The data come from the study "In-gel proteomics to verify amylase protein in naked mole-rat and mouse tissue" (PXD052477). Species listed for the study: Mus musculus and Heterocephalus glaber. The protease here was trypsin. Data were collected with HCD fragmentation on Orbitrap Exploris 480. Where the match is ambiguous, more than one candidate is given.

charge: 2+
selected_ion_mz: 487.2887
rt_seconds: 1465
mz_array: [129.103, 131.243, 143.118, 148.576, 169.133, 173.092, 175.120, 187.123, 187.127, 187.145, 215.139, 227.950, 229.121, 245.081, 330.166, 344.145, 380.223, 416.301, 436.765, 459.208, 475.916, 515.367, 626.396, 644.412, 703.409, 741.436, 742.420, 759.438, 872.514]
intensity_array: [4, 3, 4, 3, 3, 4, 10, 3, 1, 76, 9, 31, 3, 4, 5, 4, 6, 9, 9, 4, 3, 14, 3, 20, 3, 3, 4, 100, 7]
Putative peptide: TLDEVIKR
Conf.: 99%
Next best: nothing close
Modified residues: none
Molecular formula: C42H76N12O14
Error: +2.5 ppm
Intensity explained: 80%
Bond coverage: 6 of 7
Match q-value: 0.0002
Neutral mass: 972.563 Da
Interpreted peaks:
- y6+, 759.438
- a2+, 187.145
- y5+, 644.412
- y4+, 515.367
- y1+, 175.120
- y7++, 436.765
- b2+, 215.139
- y3+, 416.301
- y7+, 872.514
- y6++, 380.223
- b3+, 330.166
- int. DEV, 344.145
- b4+, 459.208
- y6-NH3+, 742.420
- y5-H2O+, 626.396
- y6-H2O+, 741.436